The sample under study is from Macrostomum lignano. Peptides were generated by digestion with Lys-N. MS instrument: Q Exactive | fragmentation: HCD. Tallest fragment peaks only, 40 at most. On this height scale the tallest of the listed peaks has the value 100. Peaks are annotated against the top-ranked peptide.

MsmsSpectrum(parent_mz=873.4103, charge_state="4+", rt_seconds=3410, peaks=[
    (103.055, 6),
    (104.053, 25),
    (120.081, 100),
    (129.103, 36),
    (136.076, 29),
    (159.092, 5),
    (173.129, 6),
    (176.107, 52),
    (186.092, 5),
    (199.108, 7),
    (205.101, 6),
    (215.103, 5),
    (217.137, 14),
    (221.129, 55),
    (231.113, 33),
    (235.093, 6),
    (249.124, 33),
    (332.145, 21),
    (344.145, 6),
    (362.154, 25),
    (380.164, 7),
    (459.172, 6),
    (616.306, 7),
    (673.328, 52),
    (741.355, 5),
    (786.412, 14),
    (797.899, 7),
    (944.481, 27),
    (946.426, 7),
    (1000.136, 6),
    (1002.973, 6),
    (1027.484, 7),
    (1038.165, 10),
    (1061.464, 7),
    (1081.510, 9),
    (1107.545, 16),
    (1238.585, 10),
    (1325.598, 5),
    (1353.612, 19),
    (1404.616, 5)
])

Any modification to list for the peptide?
No, none.

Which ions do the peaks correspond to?
y2 at 235.09; y3 at 332.15; y5 at 616.31; y6 at 673.33; y7 at 786.41; y9 at 944.48; y10 at 1107.55; y11 at 1238.59; y12 at 1353.61; y13^2 at 741.36; y14^2 at 797.90; y26^3 at 1000.14; y28^3 at 1081.51; b2 at 249.12; b3 at 380.16; b11 at 1325.60; b2-H2O at 231.11; b3-H2O at 362.15; a2 at 221.13; int(PT) at 199.11; int(DV) at 215.10; int(DVE) at 344.15; int(DVED) at 459.17; imm M at 104.05; imm F at 120.08; imm Y at 136.08

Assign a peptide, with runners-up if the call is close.
* FTMIDQNRDGFIDVEDLKDMYASLGRQPTD (confident, 99%)

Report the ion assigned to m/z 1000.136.
At m/z 1000.136: y26^3, corresponding to the last 26 residues (DQNRDGFIDVEDLKDMYASLGRQPTD), charge 3+.